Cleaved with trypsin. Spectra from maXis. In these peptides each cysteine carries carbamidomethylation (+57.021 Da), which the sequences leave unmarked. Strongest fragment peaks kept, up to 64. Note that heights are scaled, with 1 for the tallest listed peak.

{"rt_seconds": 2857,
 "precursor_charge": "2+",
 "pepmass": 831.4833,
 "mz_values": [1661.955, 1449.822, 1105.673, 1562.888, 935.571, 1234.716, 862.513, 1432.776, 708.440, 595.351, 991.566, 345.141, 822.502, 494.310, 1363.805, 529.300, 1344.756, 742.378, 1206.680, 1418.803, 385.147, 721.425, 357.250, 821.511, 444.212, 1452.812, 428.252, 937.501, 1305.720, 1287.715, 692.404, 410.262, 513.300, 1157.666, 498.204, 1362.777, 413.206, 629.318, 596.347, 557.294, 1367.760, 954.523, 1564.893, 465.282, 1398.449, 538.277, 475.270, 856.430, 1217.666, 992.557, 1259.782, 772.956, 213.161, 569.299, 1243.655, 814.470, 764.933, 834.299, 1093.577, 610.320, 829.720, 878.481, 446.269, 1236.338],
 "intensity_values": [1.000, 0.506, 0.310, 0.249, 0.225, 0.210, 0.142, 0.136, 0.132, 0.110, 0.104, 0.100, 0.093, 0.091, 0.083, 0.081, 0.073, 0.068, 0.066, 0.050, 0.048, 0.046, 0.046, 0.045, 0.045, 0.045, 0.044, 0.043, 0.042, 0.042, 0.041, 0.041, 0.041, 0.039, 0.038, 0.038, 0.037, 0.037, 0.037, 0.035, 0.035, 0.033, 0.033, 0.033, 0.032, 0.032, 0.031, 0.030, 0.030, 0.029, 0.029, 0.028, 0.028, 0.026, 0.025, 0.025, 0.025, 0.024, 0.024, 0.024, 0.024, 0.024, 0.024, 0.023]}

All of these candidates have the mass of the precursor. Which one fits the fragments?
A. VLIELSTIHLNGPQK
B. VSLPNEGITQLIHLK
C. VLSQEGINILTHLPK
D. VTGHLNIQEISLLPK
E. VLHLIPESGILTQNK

C, sequence VLSQEGINILTHLPK. The counts of b and y ions that match are 3 for A, 2 for B, 16 for C, 4 for D and 3 for E.

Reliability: 0.99
What each peak is:
  213.161 b2
  345.141 int(SQE)
  357.250 y3
  428.252 b4
  465.282 int(ILTH)
  494.310 y4
  529.300 a5
  557.294 b5
  595.351 y5
  708.440 y6
  935.571 y8
  937.501 b9-NH3
  954.523 b9
  1105.673 y10
  1234.716 y11
  1287.715 b12-H2O
  1305.720 b12
  1344.756 y12-H2O
  1362.777 y12
  1418.803 b13
  1432.776 y13-NH3
  1449.822 y13
  1562.888 y14
  1661.955 prec